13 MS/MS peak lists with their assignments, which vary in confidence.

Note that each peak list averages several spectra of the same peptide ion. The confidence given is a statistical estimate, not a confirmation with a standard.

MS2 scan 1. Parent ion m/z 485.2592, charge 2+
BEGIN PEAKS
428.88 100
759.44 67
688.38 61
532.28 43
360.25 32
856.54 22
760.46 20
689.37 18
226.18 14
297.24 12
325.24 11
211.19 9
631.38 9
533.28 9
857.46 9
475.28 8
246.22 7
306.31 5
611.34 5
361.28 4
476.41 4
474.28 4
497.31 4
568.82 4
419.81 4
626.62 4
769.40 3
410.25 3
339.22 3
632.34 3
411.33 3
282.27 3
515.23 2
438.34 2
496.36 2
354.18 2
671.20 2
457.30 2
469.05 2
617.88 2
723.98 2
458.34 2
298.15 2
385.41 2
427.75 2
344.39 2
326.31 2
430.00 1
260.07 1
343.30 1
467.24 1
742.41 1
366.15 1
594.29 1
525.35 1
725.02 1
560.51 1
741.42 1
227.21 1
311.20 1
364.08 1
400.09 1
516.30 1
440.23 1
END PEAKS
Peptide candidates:
1) IPAGVGN[+0.9840]GQR | 0.99
PTMs: deamidation on N7
Chemical formula: C40H68N14O14
Protein match: Curved DNA-binding protein (cbpA, P36659)
Location: 164-173
Protein's organism: Escherichia coli
Residues the ladder does not order: G8-R10
Fragment annotation:
BEGIN PEAKS
428.88 100 [y9++]
759.44 67 [y8+]
688.38 61 [y7+]
532.28 43 [y5+]
360.25 32 [y3+]
856.54 22 [y9+]
760.46 20 [y8+ iso1]
689.37 18 [y7+ iso1]
226.18 14 [none]
297.24 12 [none]
325.24 11 [none]
211.19 9 [b2+]
631.38 9 [y6+]
533.28 9 [y5+ iso1]
857.46 9 [y9+ iso1]
475.28 8 [y4+]
246.22 7 [none]
306.31 5 [none]
611.34 5 [none]
361.28 4 [y3+ iso1]
476.41 4 [none]
474.28 4 [none]
497.31 4 [none]
568.82 4 [none]
419.81 4 [none]
626.62 4 [none]
769.40 3 [none]
410.25 3 [none]
339.22 3 [b4+]
632.34 3 [y6+ iso1]
411.33 3 [none]
282.27 3 [b3+]
515.23 2 [y5-NH3+]
438.34 2 [b5+]
496.36 2 [none]
354.18 2 [none]
671.20 2 [none]
457.30 2 [none]
469.05 2 [none]
617.88 2 [none]
723.98 2 [none]
458.34 2 [none]
298.15 2 [none]
385.41 2 [none]
427.75 2 [none]
344.39 2 [none]
326.31 2 [none]
430.00 1 [none]
260.07 1 [none]
343.30 1 [none]
467.24 1 [none]
742.41 1 [none]
366.15 1 [none]
594.29 1 [none]
525.35 1 [none]
725.02 1 [none]
560.51 1 [none]
741.42 1 [none]
227.21 1 [none]
311.20 1 [none]
364.08 1 [none]
400.09 1 [none]
516.30 1 [y5-NH3+ iso1]
440.23 1 [none]
END PEAKS

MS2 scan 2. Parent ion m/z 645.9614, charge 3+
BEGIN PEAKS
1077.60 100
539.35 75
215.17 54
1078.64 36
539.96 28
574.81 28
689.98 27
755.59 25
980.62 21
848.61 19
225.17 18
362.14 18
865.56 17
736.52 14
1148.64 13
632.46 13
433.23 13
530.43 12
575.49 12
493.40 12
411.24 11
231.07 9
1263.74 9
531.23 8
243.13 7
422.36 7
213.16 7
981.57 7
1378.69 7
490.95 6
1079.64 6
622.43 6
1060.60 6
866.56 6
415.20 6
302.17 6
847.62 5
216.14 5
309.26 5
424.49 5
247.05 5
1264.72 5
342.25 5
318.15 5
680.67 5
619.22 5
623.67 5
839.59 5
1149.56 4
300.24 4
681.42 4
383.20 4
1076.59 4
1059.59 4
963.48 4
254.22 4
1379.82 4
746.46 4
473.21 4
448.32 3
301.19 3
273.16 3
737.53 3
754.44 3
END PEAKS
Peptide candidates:
1) E[-18.0106]LGEM[+15.9949]DDAPDENEAL[+6.0201]KR | 0.99
PTMs: cyclisation to pyroglutamate on E1, oxidation on M5 and a heavy SILAC label on L15
Chemical formula: C72[13C]6H124N22O33S
Protein match: Lon protease (lon, P0A9M0)
Location: 240-256
Protein's organism: Escherichia coli
Residues the ladder does not order: E1-L2, G3-E4, L15-R17
Fragment annotation:
BEGIN PEAKS
1077.60 100 [y9+]
539.35 75 [y9++]
215.17 54 [none]
1078.64 36 [y9+ iso1]
539.96 28 [none]
574.81 28 [y10++]
689.98 27 [y12++]
755.59 25 [none]
980.62 21 [y8+]
848.61 19 [none]
225.17 18 [b2+]
362.14 18 [none]
865.56 17 [y7+]
736.52 14 [y6+]
1148.64 13 [y10+]
632.46 13 [y11++]
433.23 13 [y7++]
530.43 12 [y9-H2O++]
575.49 12 [none]
493.40 12 [y4+]
411.24 11 [b4+]
231.07 9 [none]
1263.74 9 [y11+]
531.23 8 [none]
243.13 7 [none]
422.36 7 [y3+]
213.16 7 [none]
981.57 7 [y8+ iso1]
1378.69 7 [y12+]
490.95 6 [y8++]
1079.64 6 [none]
622.43 6 [y5+]
1060.60 6 [y9-NH3+]
866.56 6 [y7+ iso1]
415.20 6 [none]
302.17 6 [none]
847.62 5 [none]
216.14 5 [none]
309.26 5 [none]
424.49 5 [none]
247.05 5 [none]
1264.72 5 [y11+ iso1]
342.25 5 [none]
318.15 5 [none]
680.67 5 [none]
619.22 5 [none]
623.67 5 [none]
839.59 5 [none]
1149.56 4 [y10+ iso1]
300.24 4 [none]
681.42 4 [none]
383.20 4 [a4+]
1076.59 4 [none]
1059.59 4 [y9-H2O+]
963.48 4 [none]
254.22 4 [a3+]
1379.82 4 [y12+ iso1]
746.46 4 [none]
473.21 4 [none]
448.32 3 [none]
301.19 3 [none]
273.16 3 [none]
737.53 3 [y6+ iso1]
754.44 3 [y13-H2O++]
END PEAKS

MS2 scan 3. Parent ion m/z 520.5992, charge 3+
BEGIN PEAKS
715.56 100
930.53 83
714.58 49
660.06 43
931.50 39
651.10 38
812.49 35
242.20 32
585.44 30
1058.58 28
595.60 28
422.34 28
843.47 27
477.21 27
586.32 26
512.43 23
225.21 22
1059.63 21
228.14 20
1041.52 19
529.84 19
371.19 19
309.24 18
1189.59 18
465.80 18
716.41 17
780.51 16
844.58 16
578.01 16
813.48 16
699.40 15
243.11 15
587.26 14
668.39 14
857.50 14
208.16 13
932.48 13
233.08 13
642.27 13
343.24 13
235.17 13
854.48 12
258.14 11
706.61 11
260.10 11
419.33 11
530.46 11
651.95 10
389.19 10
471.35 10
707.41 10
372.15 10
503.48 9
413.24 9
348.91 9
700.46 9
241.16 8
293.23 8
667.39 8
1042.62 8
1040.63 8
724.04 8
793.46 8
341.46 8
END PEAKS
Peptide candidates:
1) LQEMQSEEYL[+6.0201]KR | 0.99
PTMs: a heavy SILAC label on L10
Chemical formula: C60[13C]6H108N18O23S
Protein match: Cell division protein ZapE (zapE, P64612)
Location: 359-370
Protein's organism: Escherichia coli
Residues the ladder does not order: L10-R12
Fragment annotation:
BEGIN PEAKS
715.56 100 [none]
930.53 83 [y7+]
714.58 49 [y5+]
660.06 43 [y10++]
931.50 39 [y7+ iso1]
651.10 38 [none]
812.49 35 [none]
242.20 32 [b2+]
585.44 30 [y4+]
1058.58 28 [y8+]
595.60 28 [y9++]
422.34 28 [y3+]
843.47 27 [y6+]
477.21 27 [none]
586.32 26 [none]
512.43 23 [none]
225.21 22 [none]
1059.63 21 [y8+ iso1]
228.14 20 [none]
1041.52 19 [y8-NH3+]
529.84 19 [y8++]
371.19 19 [b3+]
309.24 18 [none]
1189.59 18 [y9+]
465.80 18 [y7++]
716.41 17 [none]
780.51 16 [none]
844.58 16 [y6+ iso1]
578.01 16 [none]
813.48 16 [none]
699.40 15 [none]
243.11 15 [none]
587.26 14 [none]
668.39 14 [none]
857.50 14 [none]
208.16 13 [none]
932.48 13 [none]
233.08 13 [none]
642.27 13 [none]
343.24 13 [a3+]
235.17 13 [none]
854.48 12 [none]
258.14 11 [none]
706.61 11 [none]
260.10 11 [none]
419.33 11 [none]
530.46 11 [none]
651.95 10 [none]
389.19 10 [none]
471.35 10 [none]
707.41 10 [none]
372.15 10 [none]
503.48 9 [none]
413.24 9 [none]
348.91 9 [none]
700.46 9 [none]
241.16 8 [none]
293.23 8 [y4++]
667.39 8 [none]
1042.62 8 [y8-NH3+ iso1]
1040.63 8 [y8-H2O+]
724.04 8 [y11++]
793.46 8 [none]
341.46 8 [none]
END PEAKS

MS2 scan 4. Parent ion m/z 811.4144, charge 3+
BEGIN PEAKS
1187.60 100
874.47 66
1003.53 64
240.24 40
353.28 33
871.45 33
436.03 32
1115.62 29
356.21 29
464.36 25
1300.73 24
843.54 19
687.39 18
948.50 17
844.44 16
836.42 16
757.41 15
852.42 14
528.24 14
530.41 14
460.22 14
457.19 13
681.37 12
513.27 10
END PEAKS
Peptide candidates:
1) LASSSLNNTPFLSPEETYQL[+6.0201]SK | 0.60
2) none of these | 0.40
Fragment annotation:
BEGIN PEAKS
1187.60 100 [y10+]
874.47 66 [y7+]
1003.53 64 [y8+]
240.24 40 [none]
353.28 33 [y3+]
871.45 33 [b9-NH3+ or y15-H2O++]
436.03 32 [none]
1115.62 29 [y20-H2O++ or b11-NH3+]
356.21 29 [none]
464.36 25 [y4-NH3+]
1300.73 24 [y11+]
843.54 19 [none]
687.39 18 [none]
948.50 17 [none]
844.44 16 [none]
836.42 16 [none]
757.41 15 [none]
852.42 14 [none]
528.24 14 [none]
530.41 14 [none]
460.22 14 [none]
457.19 13 [none]
681.37 12 [none]
513.27 10 [none]
END PEAKS

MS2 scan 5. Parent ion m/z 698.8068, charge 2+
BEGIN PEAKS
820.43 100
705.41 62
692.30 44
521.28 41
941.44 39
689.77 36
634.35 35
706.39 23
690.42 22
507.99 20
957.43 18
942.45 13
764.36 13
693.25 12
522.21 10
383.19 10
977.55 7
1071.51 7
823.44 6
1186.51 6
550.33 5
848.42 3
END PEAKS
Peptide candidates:
1) Q[-17.0265]VDGGHDALC[+57.0215]WR | 0.99
PTMs: cyclisation to pyroglutamate on Q1 and carbamidomethylation on C10
Chemical formula: C59H85N19O19S
Protein match: Iron(III) enterobactin esterase (fes, P13039)
Location: 370-381
Protein's organism: Escherichia coli
Residues the ladder does not order: Q1-V2, C10-R12
Fragment annotation:
BEGIN PEAKS
820.43 100 [y6+]
705.41 62 [y5+]
692.30 44 [b7+]
521.28 41 [y3+]
941.44 39 [none]
689.77 36 [precursor-H2O++]
634.35 35 [y4+]
706.39 23 [y5+ iso1]
690.42 22 [none]
507.99 20 [y8++]
957.43 18 [y7+]
942.45 13 [none]
764.36 13 [none]
693.25 12 [b7+ iso1]
522.21 10 [y3+ iso1]
383.19 10 [b4+]
977.55 7 [none]
1071.51 7 [y9+]
823.44 6 [none]
1186.51 6 [y10+]
550.33 5 [none]
848.42 3 [a9+]
END PEAKS

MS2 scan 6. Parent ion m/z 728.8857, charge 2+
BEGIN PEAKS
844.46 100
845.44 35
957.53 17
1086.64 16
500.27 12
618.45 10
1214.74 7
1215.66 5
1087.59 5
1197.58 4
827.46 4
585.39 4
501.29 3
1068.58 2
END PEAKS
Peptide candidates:
1) LEQELPESGVSLR | 0.90
PTMs: none
Chemical formula: C62H105N17O23
Protein match: D-2-hydroxyglutarate dehydrogenase (ydiJ, P77748)
Location: 631-643
Protein's organism: Escherichia coli
Residues the ladder does not order: L1-E2, P6-E7, S8-R13
Fragment annotation:
BEGIN PEAKS
844.46 100 [y8+]
845.44 35 [y8+ iso1]
957.53 17 [y9+]
1086.64 16 [y10+]
500.27 12 [b4+]
618.45 10 [y6+]
1214.74 7 [y11+]
1215.66 5 [y11+ iso1]
1087.59 5 [y10+ iso1]
1197.58 4 [y11-NH3+]
827.46 4 [y8-NH3+]
585.39 4 [a5+]
501.29 3 [b4+ iso1]
1068.58 2 [y10-H2O+]
END PEAKS

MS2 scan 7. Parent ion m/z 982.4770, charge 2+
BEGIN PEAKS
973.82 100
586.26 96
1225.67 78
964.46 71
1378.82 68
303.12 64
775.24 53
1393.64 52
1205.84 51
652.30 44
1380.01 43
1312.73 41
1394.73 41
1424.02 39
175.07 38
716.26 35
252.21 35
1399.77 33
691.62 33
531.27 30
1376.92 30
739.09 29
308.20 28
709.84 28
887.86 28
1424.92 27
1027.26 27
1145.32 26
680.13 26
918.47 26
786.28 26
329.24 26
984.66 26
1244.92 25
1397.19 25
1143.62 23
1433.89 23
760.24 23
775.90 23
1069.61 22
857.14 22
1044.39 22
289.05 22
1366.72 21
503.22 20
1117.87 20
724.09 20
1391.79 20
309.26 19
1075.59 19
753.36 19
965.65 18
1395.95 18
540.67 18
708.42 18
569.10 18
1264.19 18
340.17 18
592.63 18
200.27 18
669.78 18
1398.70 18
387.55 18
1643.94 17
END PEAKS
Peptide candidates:
1) HNGLDDSPQLQIDIDQR | 0.99
PTMs: none
Chemical formula: C81H130N26O31
Protein match: Probable aminoglycoside efflux pump (acrD, P24177)
Location: 716-732
Protein's organism: Escherichia coli
Residues the ladder does not order: H1-N2, G3-D6, P8-Q9, L10-D13, I14-D15
Fragment annotation:
BEGIN PEAKS
973.82 100 [precursor-H2O++]
586.26 96 [none]
1225.67 78 [y10+]
964.46 71 [b9+]
1378.82 68 [none]
303.12 64 [y2+]
775.24 53 [none]
1393.64 52 [none]
1205.84 51 [none]
652.30 44 [b6+]
1380.01 43 [none]
1312.73 41 [y11+]
1394.73 41 [none]
1424.02 39 [none]
175.07 38 [y1+]
716.26 35 [none]
252.21 35 [b2+]
1399.77 33 [none]
691.62 33 [none]
531.27 30 [y4+]
1376.92 30 [none]
739.09 29 [b7+]
308.20 28 [none]
709.84 28 [none]
887.86 28 [none]
1424.92 27 [none]
1027.26 27 [none]
1145.32 26 [none]
680.13 26 [none]
918.47 26 [none]
786.28 26 [none]
329.24 26 [none]
984.66 26 [none]
1244.92 25 [none]
1397.19 25 [none]
1143.62 23 [none]
1433.89 23 [b13+]
760.24 23 [none]
775.90 23 [none]
1069.61 22 [none]
857.14 22 [y15++]
1044.39 22 [none]
289.05 22 [none]
1366.72 21 [none]
503.22 20 [none]
1117.87 20 [none]
724.09 20 [none]
1391.79 20 [none]
309.26 19 [none]
1075.59 19 [none]
753.36 19 [none]
965.65 18 [b9+ iso1]
1395.95 18 [none]
540.67 18 [none]
708.42 18 [none]
569.10 18 [none]
1264.19 18 [none]
340.17 18 [none]
592.63 18 [none]
200.27 18 [none]
669.78 18 [none]
1398.70 18 [none]
387.55 18 [none]
1643.94 17 [b15-H2O+]
END PEAKS

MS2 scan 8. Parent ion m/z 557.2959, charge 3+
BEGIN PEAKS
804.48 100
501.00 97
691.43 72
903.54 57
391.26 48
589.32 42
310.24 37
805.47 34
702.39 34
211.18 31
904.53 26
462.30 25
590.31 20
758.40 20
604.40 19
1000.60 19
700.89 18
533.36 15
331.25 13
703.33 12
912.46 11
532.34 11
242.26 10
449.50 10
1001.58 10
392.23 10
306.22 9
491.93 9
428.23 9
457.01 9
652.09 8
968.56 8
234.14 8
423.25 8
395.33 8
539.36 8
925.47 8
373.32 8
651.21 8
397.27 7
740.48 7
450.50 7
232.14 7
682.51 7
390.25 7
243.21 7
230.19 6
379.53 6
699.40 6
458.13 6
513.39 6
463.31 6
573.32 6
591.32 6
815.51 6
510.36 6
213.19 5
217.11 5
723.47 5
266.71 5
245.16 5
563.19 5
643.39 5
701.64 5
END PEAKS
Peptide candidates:
1) NKFPGVDPLLGPEMR | 0.90
PTMs: none
Chemical formula: C75H120N20O21S
Protein match: Carbamoyl phosphate synthase large chain (carB, P00968)
Location: 898-912
Protein's organism: Escherichia coli
Residues the ladder does not order: N1-F3, P4-V6, P12-E13, M14-R15
Fragment annotation:
BEGIN PEAKS
804.48 100 [none]
501.00 97 [none]
691.43 72 [none]
903.54 57 [none]
391.26 48 [none]
589.32 42 [y5+]
310.24 37 [none]
805.47 34 [none]
702.39 34 [y6+]
211.18 31 [none]
904.53 26 [none]
462.30 25 [none]
590.31 20 [y5+ iso1]
758.40 20 [b7+]
604.40 19 [none]
1000.60 19 [none]
700.89 18 [none]
533.36 15 [none]
331.25 13 [none]
703.33 12 [y6+ iso1]
912.46 11 [y8+]
532.34 11 [y4+]
242.26 10 [none]
449.50 10 [none]
1001.58 10 [none]
392.23 10 [none]
306.22 9 [y2+]
491.93 9 [none]
428.23 9 [b8++]
457.01 9 [y8++]
652.09 8 [none]
968.56 8 [b9+]
234.14 8 [none]
423.25 8 [none]
395.33 8 [none]
539.36 8 [none]
925.47 8 [none]
373.32 8 [none]
651.21 8 [none]
397.27 7 [none]
740.48 7 [none]
450.50 7 [none]
232.14 7 [none]
682.51 7 [none]
390.25 7 [b3+]
243.21 7 [none]
230.19 6 [none]
379.53 6 [none]
699.40 6 [none]
458.13 6 [none]
513.39 6 [none]
463.31 6 [none]
573.32 6 [none]
591.32 6 [none]
815.51 6 [y7+]
510.36 6 [none]
213.19 5 [none]
217.11 5 [none]
723.47 5 [none]
266.71 5 [y4++]
245.16 5 [none]
563.19 5 [none]
643.39 5 [b6+]
701.64 5 [none]
END PEAKS

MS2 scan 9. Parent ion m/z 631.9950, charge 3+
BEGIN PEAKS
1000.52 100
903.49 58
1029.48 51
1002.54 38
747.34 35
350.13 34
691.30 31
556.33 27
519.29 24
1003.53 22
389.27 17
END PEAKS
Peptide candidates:
1) PAIGTVLNQGDYENFKK | 0.60
2) none of these | 0.40
Fragment annotation:
BEGIN PEAKS
1000.52 100 [y8+]
903.49 58 [none]
1029.48 51 [none]
1002.54 38 [none]
747.34 35 [none]
350.13 34 [none]
691.30 31 [none]
556.33 27 [none]
519.29 24 [y4-NH3+ or y13+++]
1003.53 22 [none]
389.27 17 [none]
END PEAKS

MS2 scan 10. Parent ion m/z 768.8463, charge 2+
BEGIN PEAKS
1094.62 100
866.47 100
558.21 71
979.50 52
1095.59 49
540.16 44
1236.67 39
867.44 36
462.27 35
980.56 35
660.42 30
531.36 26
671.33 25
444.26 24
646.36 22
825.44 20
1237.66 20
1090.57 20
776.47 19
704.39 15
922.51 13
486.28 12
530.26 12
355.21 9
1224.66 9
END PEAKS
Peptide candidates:
1) E[-18.0106]N[+0.9840]SEDIYAGIEWK | 0.90
PTMs: cyclisation to pyroglutamate on E1 and deamidation on N2
Chemical formula: C69H97N15O25
Protein match: Isocitrate dehydrogenase [NADP] (icd, P08200)
Location: 154-166
Protein's organism: Escherichia coli
Residues the ladder does not order: E1-E4, Y7-I10, E11-K13
Fragment annotation:
BEGIN PEAKS
1094.62 100 [y9+]
866.47 100 [y7+]
558.21 71 [b5+]
979.50 52 [y8+]
1095.59 49 [y9+ iso1]
540.16 44 [b5-H2O+]
1236.67 39 [none]
867.44 36 [y7+ iso1]
462.27 35 [y3+]
980.56 35 [y8+ iso1]
660.42 30 [none]
531.36 26 [none]
671.33 25 [b6+]
444.26 24 [y3-H2O+]
646.36 22 [none]
825.44 20 [none]
1237.66 20 [none]
1090.57 20 [none]
776.47 19 [none]
704.39 15 [y12-H2O++]
922.51 13 [none]
486.28 12 [none]
530.26 12 [a5+]
355.21 9 [none]
1224.66 9 [none]
END PEAKS

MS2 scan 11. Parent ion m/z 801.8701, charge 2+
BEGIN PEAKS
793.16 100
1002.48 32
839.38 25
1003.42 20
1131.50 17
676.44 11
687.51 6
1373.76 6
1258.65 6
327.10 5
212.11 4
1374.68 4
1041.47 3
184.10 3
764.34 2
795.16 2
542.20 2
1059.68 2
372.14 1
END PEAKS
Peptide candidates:
1) QTDKQYYMNQQR | 0.90
PTMs: none
Chemical formula: C67H103N21O23S
Protein match: Phosphoethanolamine transferase EptC (eptC, P0CB39)
Location: 346-357
Protein's organism: Escherichia coli
Residues the ladder does not order: Q1-T2, K4-Q5, M8-R12
Fragment annotation:
BEGIN PEAKS
793.16 100 [precursor-H2O++]
1002.48 32 [y7+]
839.38 25 [y6+]
1003.42 20 [y7+ iso1]
1131.50 17 [none]
676.44 11 [y5+]
687.51 6 [y10++]
1373.76 6 [y10+]
1258.65 6 [y9+]
327.10 5 [b3-H2O+]
212.11 4 [b2-H2O+]
1374.68 4 [y10+ iso1]
1041.47 3 [b8-NH3+]
184.10 3 [none]
764.34 2 [b6+]
795.16 2 [none]
542.20 2 [none]
1059.68 2 [none]
372.14 1 [none]
END PEAKS

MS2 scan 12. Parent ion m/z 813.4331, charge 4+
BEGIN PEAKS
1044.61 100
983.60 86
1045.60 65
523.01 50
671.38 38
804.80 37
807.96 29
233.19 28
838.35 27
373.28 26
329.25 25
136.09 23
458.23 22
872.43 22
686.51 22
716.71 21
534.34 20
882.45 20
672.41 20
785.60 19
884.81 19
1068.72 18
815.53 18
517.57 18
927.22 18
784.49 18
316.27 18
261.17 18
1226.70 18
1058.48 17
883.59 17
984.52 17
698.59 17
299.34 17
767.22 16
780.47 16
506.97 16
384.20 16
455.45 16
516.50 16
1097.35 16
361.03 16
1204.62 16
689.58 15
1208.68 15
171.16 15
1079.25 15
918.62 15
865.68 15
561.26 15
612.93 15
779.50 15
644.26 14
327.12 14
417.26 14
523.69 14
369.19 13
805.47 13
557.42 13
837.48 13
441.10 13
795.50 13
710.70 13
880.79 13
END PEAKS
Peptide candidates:
1) FSVVTPQISAAGVEHLDTILQPYINVEPGR | 0.90
PTMs: none
Chemical formula: C147H232N38O45
Protein match: Lipophilic envelope-spanning tunnel protein B (letB, P76272)
Location: 696-725
Protein's organism: Escherichia coli
Residues the ladder does not order: F1-T5, P6-I8, S9-L16, D17-T18, L20-Q21, P22-Y23, P28-R30
Fragment annotation:
BEGIN PEAKS
1044.61 100 [y9+]
983.60 86 [b19++]
1045.60 65 [y9+ iso1]
523.01 50 [y9++]
671.38 38 [y6+]
804.80 37 [none]
807.96 29 [y14++]
233.19 28 [none]
838.35 27 [none]
373.28 26 [none]
329.25 25 [y3+]
136.09 23 [Imm-Y]
458.23 22 [y4+]
872.43 22 [b8+]
686.51 22 [none]
716.71 21 [none]
534.34 20 [b5+]
882.45 20 [none]
672.41 20 [y6+ iso1]
785.60 19 [none]
884.81 19 [none]
1068.72 18 [none]
815.53 18 [none]
517.57 18 [none]
927.22 18 [b18++]
784.49 18 [y7+]
316.27 18 [b3-H2O+ or b6++]
261.17 18 [none]
1226.70 18 [none]
1058.48 17 [none]
883.59 17 [none]
984.52 17 [none]
698.59 17 [none]
299.34 17 [none]
767.22 16 [none]
780.47 16 [none]
506.97 16 [none]
384.20 16 [none]
455.45 16 [none]
516.50 16 [none]
1097.35 16 [none]
361.03 16 [none]
1204.62 16 [none]
689.58 15 [none]
1208.68 15 [none]
171.16 15 [none]
1079.25 15 [none]
918.62 15 [none]
865.68 15 [none]
561.26 15 [none]
612.93 15 [none]
779.50 15 [none]
644.26 14 [none]
327.12 14 [none]
417.26 14 [none]
523.69 14 [none]
369.19 13 [none]
805.47 13 [none]
557.42 13 [y5+]
837.48 13 [none]
441.10 13 [none]
795.50 13 [none]
710.70 13 [none]
880.79 13 [none]
END PEAKS

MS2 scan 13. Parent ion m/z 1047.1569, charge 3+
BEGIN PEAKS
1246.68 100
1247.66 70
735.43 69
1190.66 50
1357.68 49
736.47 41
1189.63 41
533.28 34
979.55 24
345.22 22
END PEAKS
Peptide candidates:
1) AEQGGFSGPSATQSQAGGFQGPNGSVTTVESAK | 0.60
2) none of these | 0.40
Fragment annotation:
BEGIN PEAKS
1246.68 100 [y13+]
1247.66 70 [y13+ iso1]
735.43 69 [y7+]
1190.66 50 [a13+]
1357.68 49 [y14-NH3+]
736.47 41 [y7+ iso1]
1189.63 41 [y12+]
533.28 34 [y5+]
979.55 24 [none]
345.22 22 [none]
END PEAKS

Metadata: The biological source of the sample is Escherichia coli. Which fragmentation method? HCD. Fragment m/z values are accurate only to about 0.5.